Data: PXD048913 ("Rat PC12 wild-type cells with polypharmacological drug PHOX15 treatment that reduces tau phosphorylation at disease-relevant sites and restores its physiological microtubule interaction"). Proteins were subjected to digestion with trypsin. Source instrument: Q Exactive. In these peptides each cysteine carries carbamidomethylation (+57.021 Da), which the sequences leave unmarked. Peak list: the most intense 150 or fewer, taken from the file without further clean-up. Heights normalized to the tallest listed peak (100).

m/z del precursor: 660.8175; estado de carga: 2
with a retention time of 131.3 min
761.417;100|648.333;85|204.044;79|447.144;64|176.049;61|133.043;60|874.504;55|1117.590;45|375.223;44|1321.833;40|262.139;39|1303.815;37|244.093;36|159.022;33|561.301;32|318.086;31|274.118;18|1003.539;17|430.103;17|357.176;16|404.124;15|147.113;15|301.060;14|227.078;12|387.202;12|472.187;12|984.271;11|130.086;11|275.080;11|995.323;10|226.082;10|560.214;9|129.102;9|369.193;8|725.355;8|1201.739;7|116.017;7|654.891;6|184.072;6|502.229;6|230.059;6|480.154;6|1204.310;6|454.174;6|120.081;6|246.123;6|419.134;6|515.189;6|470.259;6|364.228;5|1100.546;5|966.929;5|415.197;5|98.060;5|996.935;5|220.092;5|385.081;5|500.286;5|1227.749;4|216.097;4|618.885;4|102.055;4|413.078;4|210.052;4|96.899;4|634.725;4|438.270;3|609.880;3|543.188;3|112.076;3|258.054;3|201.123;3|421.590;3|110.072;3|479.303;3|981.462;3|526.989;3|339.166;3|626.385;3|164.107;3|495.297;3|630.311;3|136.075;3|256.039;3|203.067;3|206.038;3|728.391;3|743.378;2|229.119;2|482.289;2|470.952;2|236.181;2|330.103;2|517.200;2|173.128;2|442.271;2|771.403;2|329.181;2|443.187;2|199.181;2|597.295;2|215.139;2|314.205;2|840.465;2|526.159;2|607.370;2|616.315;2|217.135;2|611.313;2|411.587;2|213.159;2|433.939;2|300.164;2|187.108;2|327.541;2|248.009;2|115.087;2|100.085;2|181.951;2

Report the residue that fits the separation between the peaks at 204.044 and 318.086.
The distance between the peaks is 114.042, which fits the residue mass of asparagine (N), 114.043.

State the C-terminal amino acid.
Lysine (K).

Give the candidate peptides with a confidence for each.
#1 [Carbamyl]-CNEIISWLDK: 90%

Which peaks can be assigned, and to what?
102.055 is imm. E, 129.102 is y1-18, 130.086 is y1-17, 133.043 is imm. C(cam), 147.113 is y1, 173.128 is IS-28 internal, 176.049 is a1, 201.123 is IS internal, 204.044 is b1, 216.097 is NE-28 internal, 226.082 is NE-18 internal, 229.119 is LD internal, 244.093 is NE internal, 246.123 is SW-28 internal, 262.139 is y2, 274.118 is SW internal, 301.060 is b2-17, 314.205 is IIS internal, 318.086 is b2, 339.166 is NEI-18 internal, 357.176 is NEI internal, 369.193 is ISW-18 internal, 375.223 is y3, 387.202 is ISW internal, 415.197 is WLD internal, 419.134 is a3, 430.103 is b3-17, 470.259 is NEII internal, 500.286 is IISW internal, 502.229 is SWLD internal, 543.188 is b4-17, 560.214 is b4, 561.301 is y4, 648.333 is y5, 761.417 is y6, 874.504 is y7, 1003.539 is y8, 1100.546 is y9-17, 1117.590 is y9

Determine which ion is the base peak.
m/z 761.417: y6, the last 6 residues (ISWLDK), charge 1+.

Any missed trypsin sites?
Missed cleavages: none.